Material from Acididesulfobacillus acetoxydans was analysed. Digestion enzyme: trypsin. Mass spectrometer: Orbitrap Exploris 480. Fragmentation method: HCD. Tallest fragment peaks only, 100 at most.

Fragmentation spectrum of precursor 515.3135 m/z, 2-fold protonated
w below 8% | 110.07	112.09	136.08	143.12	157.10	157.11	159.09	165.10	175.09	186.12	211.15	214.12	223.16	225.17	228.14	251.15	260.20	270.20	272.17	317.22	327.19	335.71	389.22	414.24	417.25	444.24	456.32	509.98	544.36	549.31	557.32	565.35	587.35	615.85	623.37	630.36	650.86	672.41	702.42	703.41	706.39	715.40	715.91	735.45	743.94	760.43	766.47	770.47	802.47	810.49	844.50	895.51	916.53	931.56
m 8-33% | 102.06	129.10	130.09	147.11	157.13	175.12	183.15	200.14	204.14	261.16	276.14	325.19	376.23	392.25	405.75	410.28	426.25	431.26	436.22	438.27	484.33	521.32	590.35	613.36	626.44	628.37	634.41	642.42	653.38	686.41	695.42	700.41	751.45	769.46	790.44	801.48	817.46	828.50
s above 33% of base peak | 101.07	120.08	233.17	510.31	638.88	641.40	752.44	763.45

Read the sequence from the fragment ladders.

Precursor m/z 515.3135, charge 2+, neutral mass 1028.612 Da.

y series read C-terminus first; origin at water plus a proton (19.018):
y1 147.11: +128.09 = K
y2 204.14: +57.03 = G
y3 317.22: +113.08 = L/I
y4 431.26: +114.04 = N
y6 641.40: +210.14 = a gap that may be L/I + P (this step gives no order)
y7 769.46: +128.06 = Q
y8 916.53: +147.07 = F
Delta (MH+ - last y): 113.09 = L/I

b series | from N-terminus | start H+ (1.007):
b2 261.16: +260.15 = a gap that may be F + L/I (this step gives no order)
b3 389.22: +128.06 = Q

Putting the steps together: LFQ[210.14]NLGK. This is not a full sequence. I and L are not distinguished.

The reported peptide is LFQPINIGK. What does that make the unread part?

Gap 210.14 -> PI (210.137)
The peptide's calculated mass is 1028.602 Da.

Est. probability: 99%
Peaks accounted for: immonium Q (101.07), immonium F (120.08), y1-H2O (129.10), y1-NH3 (130.09), y1 (147.11), y2-H2O (186.12), y2 (204.14), a2 (233.17), b2 (261.16), y3 (317.22), PIN internal (325.19), b3 (389.22), y4-NH3 (414.24), y4 (431.26), PINI internal (438.27), y6 (641.40), y7-NH3 (752.44), y7 (769.46), y8 (916.53)
Looks chimeric with: RLPPGLELPRLER [z=3] - y3 (417.25), b5 (521.32), b6 (634.41), b7 (763.45)